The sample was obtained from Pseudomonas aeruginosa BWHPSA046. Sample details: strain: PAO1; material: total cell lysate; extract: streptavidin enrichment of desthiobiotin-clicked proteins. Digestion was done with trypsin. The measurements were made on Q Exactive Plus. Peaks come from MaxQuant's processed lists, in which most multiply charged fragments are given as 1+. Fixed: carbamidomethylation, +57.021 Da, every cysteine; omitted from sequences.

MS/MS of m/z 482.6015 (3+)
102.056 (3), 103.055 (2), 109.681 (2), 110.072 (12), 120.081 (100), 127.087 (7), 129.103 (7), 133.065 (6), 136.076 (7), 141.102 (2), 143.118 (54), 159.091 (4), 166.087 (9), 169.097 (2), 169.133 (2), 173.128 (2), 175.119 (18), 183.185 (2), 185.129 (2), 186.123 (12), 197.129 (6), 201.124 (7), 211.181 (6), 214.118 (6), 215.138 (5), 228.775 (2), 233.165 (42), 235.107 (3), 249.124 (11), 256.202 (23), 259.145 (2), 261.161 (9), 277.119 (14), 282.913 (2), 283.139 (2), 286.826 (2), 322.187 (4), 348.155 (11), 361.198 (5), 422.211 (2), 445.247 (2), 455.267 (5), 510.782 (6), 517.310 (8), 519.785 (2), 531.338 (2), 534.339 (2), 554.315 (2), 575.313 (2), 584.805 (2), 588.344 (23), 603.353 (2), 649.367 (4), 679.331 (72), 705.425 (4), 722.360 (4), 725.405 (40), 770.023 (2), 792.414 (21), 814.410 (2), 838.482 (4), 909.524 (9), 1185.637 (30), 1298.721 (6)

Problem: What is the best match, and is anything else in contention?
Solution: FLFEALHAQLTR
How sure: 0.99

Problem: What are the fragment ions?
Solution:
  102.06 immonium E
  110.07 immonium H
  120.08 immonium F
  175.12 y1
  185.13 int(AL)
  186.12 y3-H2O^2
  197.13 int(LT-H2O)
  215.14 int(LT)
  233.17 a2
  249.12 int(FE-CO)
  261.16 b2
  277.12 int(FE)
  322.19 int(ALH)
  348.16 int(FEA)
  455.27 y8^2
  510.78 y9-H2O^2
  517.31 y4
  519.79 y9^2
  584.81 y10-NH3^2
  588.34 y5
  725.41 y6
  838.48 y7
  909.52 y8
  1185.64 y10
  1298.72 y11

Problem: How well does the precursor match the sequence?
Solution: The theoretical value, m/z 482.6015, yields a relative error of 0.0 ppm.

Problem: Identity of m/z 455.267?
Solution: Ion: y8^2. m/z: 455.267. Corresponds to the last 8 residues (ALHAQLTR), charge 2+.

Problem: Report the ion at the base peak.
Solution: m/z 120.081 is due to immonium F, that is, the immonium ion of phenylalanine.

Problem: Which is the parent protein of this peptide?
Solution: Uncharacterized protein (CAZ10_05210, A0A231K8J0), residues 127 to 138 (shared; other genes: 4).